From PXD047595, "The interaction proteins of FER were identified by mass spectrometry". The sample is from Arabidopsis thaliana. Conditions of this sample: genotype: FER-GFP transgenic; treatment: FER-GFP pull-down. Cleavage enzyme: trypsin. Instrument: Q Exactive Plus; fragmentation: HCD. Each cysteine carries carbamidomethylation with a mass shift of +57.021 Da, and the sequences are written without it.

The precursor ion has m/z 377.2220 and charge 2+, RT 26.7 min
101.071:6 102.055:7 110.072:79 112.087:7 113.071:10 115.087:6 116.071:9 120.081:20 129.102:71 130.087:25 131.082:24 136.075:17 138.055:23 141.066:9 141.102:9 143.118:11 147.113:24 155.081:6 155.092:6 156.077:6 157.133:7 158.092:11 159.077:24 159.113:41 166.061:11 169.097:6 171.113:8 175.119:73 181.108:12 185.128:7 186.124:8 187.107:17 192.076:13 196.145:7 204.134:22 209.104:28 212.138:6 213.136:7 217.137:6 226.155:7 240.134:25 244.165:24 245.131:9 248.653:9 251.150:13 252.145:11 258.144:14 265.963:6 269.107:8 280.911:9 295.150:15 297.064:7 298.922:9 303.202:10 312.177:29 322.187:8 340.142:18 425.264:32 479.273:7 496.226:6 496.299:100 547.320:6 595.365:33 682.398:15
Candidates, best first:
1. ASVALHR (prob. 99%)
Elemental formula: C32H56N12O9; Intensity explained: 56%; Cleavages seen: 6 of 6; Precursor neutral mass: 752.429 Da; Termini: one end was not made by the enzyme; Order not fixed by the main ion series: none
Ion assignments: 175.12 (y(1)+ +R), 312.18 (y(2)+ +H), 425.26 (y(3)+ +L), 496.30 (y(4)+ +A), 248.65 (y(4)++), 595.37 (y(5)+ +V), 682.40 (y(6)+ +S), 159.08 (b(2)+ +AS), 258.14 (b(3)+ +V), 158.09 (y(1)-NH3+), 295.15 (y(2)-NH3+), 479.27 (y(4)-NH3+), 141.07 (b(2)-H2O+), 240.13 (b(3)-H2O+), 131.08 (a(2)+), 143.12 (internal VA-CO), 157.13 (internal AL-CO), 159.11 (internal SV-CO), 169.10 (internal SV-H2O), 171.11 (internal VA), 185.13 (internal AL), 187.11 (internal SV), 251.15 (internal LH), 322.19 (internal ALH), 110.07 (imm H), 112.09 (imm R-NH3)